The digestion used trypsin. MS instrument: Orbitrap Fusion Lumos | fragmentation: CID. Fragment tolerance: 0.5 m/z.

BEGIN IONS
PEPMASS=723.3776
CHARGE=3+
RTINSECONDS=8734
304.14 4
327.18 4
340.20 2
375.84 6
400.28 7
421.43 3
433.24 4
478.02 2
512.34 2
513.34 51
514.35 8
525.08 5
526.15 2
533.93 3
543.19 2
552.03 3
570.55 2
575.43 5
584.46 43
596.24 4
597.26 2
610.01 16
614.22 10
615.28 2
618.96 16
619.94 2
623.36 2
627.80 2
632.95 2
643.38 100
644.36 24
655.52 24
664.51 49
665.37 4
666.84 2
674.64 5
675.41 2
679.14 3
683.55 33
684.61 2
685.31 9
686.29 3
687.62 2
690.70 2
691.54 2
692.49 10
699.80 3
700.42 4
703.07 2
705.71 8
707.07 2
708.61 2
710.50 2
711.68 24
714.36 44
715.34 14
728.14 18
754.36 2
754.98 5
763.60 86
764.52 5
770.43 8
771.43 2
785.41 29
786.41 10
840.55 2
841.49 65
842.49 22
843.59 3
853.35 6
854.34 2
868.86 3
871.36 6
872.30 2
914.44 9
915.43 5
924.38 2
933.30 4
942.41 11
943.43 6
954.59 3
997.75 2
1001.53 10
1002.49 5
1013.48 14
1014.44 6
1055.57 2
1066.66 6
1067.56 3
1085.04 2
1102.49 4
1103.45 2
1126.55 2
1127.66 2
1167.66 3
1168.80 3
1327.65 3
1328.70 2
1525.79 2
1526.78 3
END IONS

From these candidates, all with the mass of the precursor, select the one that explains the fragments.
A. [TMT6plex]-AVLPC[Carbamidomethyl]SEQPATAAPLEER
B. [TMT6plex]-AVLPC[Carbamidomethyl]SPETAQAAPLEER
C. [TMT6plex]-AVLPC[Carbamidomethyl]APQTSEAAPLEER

C fits best.

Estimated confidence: 0.99
Ions assigned: y2 304.14 | b2 400.28 | y3 433.24 | b3 513.34 | b3 M+1 514.35 | b9²⁺ 584.46 | b10-H2O²⁺ 618.96 | b10²⁺ 627.80 | y5 643.38 | y5 M+1 644.36 | y12-H2O²⁺ 655.52 | y12²⁺ 664.51 | b11-H2O²⁺ 683.55 | b11²⁺ 692.49 | y13²⁺ 699.80 | y6 714.36 | y6 M+1 715.34 | b12²⁺ 728.14 | b13-H2O²⁺ 754.36 | b13²⁺ 763.60 | b5 770.43 | b5 M+1 771.43 | y7 785.41 | y7 M+1 786.41 | b6 841.49 | b6 M+1 842.49 | y8 914.44 | y8 M+1 915.43 | y9 1001.53 | y9 M+1 1002.49 | b8 1066.66 | b8 M+1 1067.56 | y10 1102.49 | y10 M+1 1103.45 | b9 1167.66 | y12 1327.65 | y12 M+1 1328.70 | b13 1525.79